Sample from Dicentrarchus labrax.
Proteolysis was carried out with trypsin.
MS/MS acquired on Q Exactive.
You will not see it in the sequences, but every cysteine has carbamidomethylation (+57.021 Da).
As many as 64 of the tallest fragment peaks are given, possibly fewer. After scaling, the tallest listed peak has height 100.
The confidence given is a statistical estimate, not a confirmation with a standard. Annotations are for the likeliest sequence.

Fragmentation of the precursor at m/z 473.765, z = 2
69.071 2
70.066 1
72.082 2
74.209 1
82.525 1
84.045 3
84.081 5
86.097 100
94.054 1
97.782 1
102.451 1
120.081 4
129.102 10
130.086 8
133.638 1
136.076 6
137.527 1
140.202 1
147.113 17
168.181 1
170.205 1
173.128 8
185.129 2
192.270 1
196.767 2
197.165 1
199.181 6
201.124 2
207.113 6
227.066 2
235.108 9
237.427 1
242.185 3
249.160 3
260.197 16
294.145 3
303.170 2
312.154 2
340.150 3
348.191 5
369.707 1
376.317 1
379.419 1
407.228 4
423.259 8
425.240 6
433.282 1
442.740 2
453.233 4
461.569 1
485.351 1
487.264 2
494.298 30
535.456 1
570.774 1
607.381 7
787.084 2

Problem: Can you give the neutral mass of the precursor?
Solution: (m/z − 1.00728) × 2 = 945.515 Da.

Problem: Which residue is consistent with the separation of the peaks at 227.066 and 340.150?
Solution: The interval measures 113.084 and matches leucine or isoleucine (L/I), residue mass 113.084.

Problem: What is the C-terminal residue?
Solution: It is lysine (K).

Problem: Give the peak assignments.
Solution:
- y1, 147.113
- y2, 260.197
- y3, 423.259
- y4, 494.298
- y5, 607.381
- b2, 227.066
- b3, 340.150
- b4, 453.233
- y1-H2O, 129.102
- y1-NH3, 130.086
- y2-H2O, 242.185
- a1, 84.045
- a3, 312.154
- a4, 425.240
- internal-IA, 185.129
- internal-AY-CO, 207.113
- internal-AY, 235.108
- internal-IAY, 348.191
- immonium K-NH3, 84.081
- immonium L/I, 86.097
- immonium Y, 136.076

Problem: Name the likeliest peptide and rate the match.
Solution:
- (pyro)-QDLIAYLK - 99%

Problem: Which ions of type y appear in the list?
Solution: y1, y2, y3, y4 and y5.

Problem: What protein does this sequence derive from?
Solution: Cytochrome c domain-containing protein (LOC127352478, A0A8P4GSW3), residues 93 to 100.